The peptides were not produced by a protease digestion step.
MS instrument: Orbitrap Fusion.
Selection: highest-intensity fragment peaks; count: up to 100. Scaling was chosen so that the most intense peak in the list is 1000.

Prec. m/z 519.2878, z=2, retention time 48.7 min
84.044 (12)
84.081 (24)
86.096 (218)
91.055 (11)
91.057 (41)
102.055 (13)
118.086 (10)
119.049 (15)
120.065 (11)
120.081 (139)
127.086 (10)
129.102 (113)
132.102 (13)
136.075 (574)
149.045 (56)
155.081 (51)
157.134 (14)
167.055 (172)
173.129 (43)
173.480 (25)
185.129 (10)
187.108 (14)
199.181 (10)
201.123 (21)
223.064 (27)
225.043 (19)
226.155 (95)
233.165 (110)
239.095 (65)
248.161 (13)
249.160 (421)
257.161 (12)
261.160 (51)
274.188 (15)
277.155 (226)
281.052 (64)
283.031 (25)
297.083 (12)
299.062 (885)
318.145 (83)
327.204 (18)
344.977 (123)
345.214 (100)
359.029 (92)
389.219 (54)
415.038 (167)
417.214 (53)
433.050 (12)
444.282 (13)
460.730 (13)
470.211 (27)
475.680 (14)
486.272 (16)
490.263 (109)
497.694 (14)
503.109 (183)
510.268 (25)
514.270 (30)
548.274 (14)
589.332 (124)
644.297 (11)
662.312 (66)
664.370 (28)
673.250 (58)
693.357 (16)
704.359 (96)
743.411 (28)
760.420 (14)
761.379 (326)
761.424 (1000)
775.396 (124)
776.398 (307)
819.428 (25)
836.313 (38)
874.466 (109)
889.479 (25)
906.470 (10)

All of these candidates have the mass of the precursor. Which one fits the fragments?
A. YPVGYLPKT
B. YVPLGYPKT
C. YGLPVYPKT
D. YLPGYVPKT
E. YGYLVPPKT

D: YLPGYVPKT.

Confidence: 99%
Peak identities: 120.065: y1 | 248.161: y2 | 345.214: y3 | 444.282: y4 | 664.370: y6 | 761.424: y7 | 277.155: b2 | 693.357: b6 | 102.055: y1-H2O | 327.204: y3-H2O | 589.332: y5-H2O | 743.411: y7-H2O | 249.160: a2 | 318.145: internal-PGY | 417.214: internal-PGYV | 514.270: internal-PGYVP | 84.081: imm K-NH3 | 86.096: imm L/I | 136.075: imm Y
Probably mixed in: YLGDVSERV (2+, m/z 519.27): 118.086: y1 | 274.188: y2 | 490.263: y4 | 548.274: b5 | 704.359: y6 | 761.379: y7 | 874.466: y8